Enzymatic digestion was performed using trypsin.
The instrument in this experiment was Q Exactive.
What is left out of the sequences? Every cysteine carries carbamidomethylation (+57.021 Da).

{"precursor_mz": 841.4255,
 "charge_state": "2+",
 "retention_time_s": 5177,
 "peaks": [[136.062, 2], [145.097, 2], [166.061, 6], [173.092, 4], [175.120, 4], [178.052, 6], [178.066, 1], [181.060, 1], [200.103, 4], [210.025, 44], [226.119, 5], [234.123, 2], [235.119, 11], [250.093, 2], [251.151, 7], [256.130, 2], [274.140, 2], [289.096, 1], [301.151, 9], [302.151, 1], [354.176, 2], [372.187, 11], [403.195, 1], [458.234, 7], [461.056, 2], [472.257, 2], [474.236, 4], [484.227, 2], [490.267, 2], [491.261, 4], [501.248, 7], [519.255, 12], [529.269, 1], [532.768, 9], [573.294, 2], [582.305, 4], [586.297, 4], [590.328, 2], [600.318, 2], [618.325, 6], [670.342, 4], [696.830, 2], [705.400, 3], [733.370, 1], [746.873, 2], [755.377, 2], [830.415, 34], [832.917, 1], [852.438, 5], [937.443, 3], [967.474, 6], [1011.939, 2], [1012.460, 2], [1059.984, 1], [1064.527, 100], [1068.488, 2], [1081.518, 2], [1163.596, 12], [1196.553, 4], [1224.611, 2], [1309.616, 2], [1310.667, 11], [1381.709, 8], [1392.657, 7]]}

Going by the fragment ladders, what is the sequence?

The precursor sits at m/z 841.4255 with charge 2+, so the neutral mass is 1680.836 Da.

From the C-terminus, the y series, with water plus one proton (19.018) as its origin:
y1 175.120: +156.102 = R
y 458.234: +283.114 = a gap consistent with P + W
y 529.269: +71.035 = A
y 586.297: +57.028 = G
y 733.370: +147.073 = F
y 830.415: +97.045 = P
y 967.474: +137.059 = H
y 1064.527: +97.053 = P
y 1163.596: +99.069 = V
y 1310.667: +147.071 = F
y 1381.709: +71.042 = A
What remains between the final y ion and the whole peptide (MH+)? 300.13 = a gap consistent with H + Y, or N + W

Starting from a proton (1.007), the b series reads from the N-terminus:
b2 173.092: +172.085 = a gap consistent with A + T
b3 301.151: +128.059 = Q
b4 372.187: +71.036 = A
b5 519.255: +147.068 = F
b6 618.325: +99.070 = V
b8 852.438: +234.113 = a gap consistent with A + Y, or F + S, or H + P
b 1224.611: +372.173 = maybe W + W

From these steps alone: <gap 172.085>QAFVPHPFGA<gap 283.114>R.

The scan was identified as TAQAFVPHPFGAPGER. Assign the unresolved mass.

172.085 Da is TA, whose residues add up to 172.085.
283.114 Da is PGE, whose residues add up to 283.117.
Whole peptide: calculated 1680.837 Da, measured 1680.836.

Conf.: 0.99
Ions assigned: y10+ 1064.527; y8+ 830.415; y11+ 1163.596; b5+ 519.255; y12+ 1310.667; b4+ 372.187; int. PH 235.119; b3+ 301.151; y10++ 532.768; y13+ 1381.709; y4+ 458.234; b5-H2O+ 501.248; y9+ 967.474; b6+ 618.325; b8+ 852.438; int. GAP 226.119; b2+ 173.092; y1+ 175.120; a5+ 491.261; y11++ 582.305; y6+ 586.297; int. AQ 200.103; a2+ 145.097; y14++ 755.377; y14-NH3++ 746.873; b12+ 1224.611; b6-H2O+ 600.318; b4-H2O+ 354.176; y11-H2O++ 573.294; a6+ 590.328; y5+ 529.269; precursor-NH3++ 832.917; int. PFG 302.151; y7+ 733.370